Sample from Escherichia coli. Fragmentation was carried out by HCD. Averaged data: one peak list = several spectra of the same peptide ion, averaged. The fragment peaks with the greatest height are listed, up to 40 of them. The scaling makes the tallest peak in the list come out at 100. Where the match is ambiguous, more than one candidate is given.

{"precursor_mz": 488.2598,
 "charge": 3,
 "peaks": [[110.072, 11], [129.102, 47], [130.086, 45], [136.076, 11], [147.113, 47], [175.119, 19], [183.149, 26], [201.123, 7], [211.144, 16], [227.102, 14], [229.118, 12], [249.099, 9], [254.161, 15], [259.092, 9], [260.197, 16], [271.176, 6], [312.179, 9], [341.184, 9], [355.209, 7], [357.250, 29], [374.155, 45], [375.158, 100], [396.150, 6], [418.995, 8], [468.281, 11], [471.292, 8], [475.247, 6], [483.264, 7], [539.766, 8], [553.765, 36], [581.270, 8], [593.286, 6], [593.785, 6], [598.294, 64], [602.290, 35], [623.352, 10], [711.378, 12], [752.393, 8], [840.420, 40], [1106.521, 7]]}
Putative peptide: RPTQDLEHEPIK
How sure: 0.99
Formula: C63H103N19O21
Identified fragments: 147.113 is y1; 260.197 is y2; 357.250 is y3; 623.352 is y5; 312.179 is y5(2+); 752.393 is y6; 254.161 is b2; 355.209 is b3; 483.264 is b4; 598.294 is b5; 711.378 is b6; 840.420 is b7; 1106.521 is b9; 553.765 is b9(2+); 602.290 is b10(2+); 129.102 is y1-18; 130.086 is y1-17; 468.281 is y4-18; 581.270 is b5-17; 593.286 is b10-18(2+); 183.149 is internal-PI-28; 201.123 is internal-DL-28; 211.144 is internal-PI; 227.102 is internal-EP; 229.118 is internal-DL; 396.150 is internal-EHE; 110.072 is immonium H; 593.785 is b10-18(2+) iso1